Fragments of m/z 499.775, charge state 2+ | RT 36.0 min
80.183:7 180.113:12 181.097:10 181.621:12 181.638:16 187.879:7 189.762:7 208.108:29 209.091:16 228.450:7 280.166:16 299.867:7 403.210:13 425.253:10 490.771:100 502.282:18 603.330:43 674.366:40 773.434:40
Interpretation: QPVATVRPM, probability 99%
Molecular formula: C43H75N13O12S
Calculated monoisotopic mass: 997.5379 Da
Intensity explained: 75%
Measured neutral mass: 997.535 Da
Residues the ladder does not order: Q1-P2, R7-P8
Peak assignments:
208.11  b2-H2O
209.09  b2-NH3
403.21  y3
425.25  b8++
490.77  precursor-H2O++
502.28  y4
603.33  y5
674.37  y6
773.43  y7

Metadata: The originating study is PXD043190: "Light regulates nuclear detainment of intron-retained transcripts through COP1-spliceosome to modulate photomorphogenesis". Organism(s): Arabidopsis thaliana. Sample conditions: genotype: DCS2 overexpression (YFP tag); treatment: immunoprecipitation bait DCS2 (YFP tag). The peptides come from proteins digested with trypsin. Recorded with HCD fragmentation (instrument: Orbitrap Fusion).